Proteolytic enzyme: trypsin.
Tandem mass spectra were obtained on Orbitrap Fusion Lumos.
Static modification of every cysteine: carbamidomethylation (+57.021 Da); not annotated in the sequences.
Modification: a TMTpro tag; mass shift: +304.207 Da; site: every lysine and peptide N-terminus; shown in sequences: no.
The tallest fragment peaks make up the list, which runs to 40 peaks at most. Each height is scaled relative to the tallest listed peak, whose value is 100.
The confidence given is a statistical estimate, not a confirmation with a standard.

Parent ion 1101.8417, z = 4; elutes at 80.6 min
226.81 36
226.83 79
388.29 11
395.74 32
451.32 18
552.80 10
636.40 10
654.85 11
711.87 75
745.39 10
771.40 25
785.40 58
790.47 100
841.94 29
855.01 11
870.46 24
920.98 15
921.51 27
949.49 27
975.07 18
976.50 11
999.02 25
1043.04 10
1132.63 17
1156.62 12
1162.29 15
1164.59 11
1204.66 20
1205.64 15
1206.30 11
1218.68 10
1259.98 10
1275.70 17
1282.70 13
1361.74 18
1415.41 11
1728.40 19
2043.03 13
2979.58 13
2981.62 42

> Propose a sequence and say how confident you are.
NRELSAEGFNFIGTGVSGGEEGALKGPSIMPGGQK (very high, 99%)

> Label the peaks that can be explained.
y1 at 451.32; y3 at 636.40; y5 at 790.47; y5++ at 395.74; y6 at 921.51; y9 at 1218.68; y10 at 1275.70; y14++ at 975.07; y17++ at 1132.63; y19++ at 1204.66; y21++ at 1282.70; y23++ at 1361.74; b7++ at 552.80; b9++ at 654.85; b10++ at 711.87; b11++ at 785.40; b12++ at 841.94; b13++ at 870.46; b14++ at 920.98; b15++ at 949.49; b16++ at 999.02